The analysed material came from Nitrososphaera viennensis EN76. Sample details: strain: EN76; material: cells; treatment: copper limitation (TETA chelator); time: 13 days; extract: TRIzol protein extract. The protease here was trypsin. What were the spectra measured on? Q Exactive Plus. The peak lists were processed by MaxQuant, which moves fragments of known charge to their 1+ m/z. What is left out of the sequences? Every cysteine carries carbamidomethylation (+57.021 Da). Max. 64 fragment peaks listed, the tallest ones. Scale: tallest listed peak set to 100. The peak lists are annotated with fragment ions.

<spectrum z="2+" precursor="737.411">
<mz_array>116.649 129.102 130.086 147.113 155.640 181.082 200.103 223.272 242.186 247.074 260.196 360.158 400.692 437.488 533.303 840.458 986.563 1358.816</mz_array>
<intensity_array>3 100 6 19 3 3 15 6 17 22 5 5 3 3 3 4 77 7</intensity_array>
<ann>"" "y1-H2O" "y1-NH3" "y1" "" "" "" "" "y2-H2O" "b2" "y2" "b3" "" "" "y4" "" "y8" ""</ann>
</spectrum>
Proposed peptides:
  MDLKPVKESWIK 99%
PTMs: none; Elemental formula: C68H112N16O18S; Matched intensity: 84%; Measured neutral mass: 1472.807 Da; Residues whose order the peaks leave open: M1-D2, P5-E8, S9-W10